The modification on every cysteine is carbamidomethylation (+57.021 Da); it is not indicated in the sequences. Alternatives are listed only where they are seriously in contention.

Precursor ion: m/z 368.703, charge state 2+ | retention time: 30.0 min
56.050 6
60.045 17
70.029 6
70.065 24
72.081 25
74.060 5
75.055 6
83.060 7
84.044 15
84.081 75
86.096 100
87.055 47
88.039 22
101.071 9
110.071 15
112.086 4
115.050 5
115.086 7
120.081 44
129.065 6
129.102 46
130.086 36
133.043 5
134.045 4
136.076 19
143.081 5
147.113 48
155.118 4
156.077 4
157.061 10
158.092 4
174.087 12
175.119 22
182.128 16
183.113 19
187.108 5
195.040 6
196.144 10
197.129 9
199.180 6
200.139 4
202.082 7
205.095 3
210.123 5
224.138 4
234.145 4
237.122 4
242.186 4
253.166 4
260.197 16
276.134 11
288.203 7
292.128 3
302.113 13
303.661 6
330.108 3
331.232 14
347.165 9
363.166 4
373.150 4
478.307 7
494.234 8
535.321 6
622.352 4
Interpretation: NSGFALK
P(correct): 99%
Theoretical neutral mass: 735.3915 Da; Bond coverage: 6 of 6; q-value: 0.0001; Measured neutral mass: 735.391 Da; Order not shown by the fragments: none
Peak labels: imm(L/I) (86.096), imm(K-NH3) (84.081), y1 (147.113), a1 (87.055), y1-H2O (129.102), imm(F) (120.081), y1-NH3 (130.086), imm(S) (60.045), y2 (260.197), y3 (331.232), a2 (174.087), int(GFA) (276.134), y4 (478.307), b2 (202.082), y5 (535.321), int(SGFA) (363.166), y2-H2O (242.186), y6 (622.352), int(SGF) (292.128)

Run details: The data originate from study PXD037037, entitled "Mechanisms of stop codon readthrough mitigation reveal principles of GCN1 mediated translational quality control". The study's record names Caenorhabditis elegans and Homo sapiens. Cleavage enzyme: trypsin. Run on Q Exactive HF, fragmented with HCD.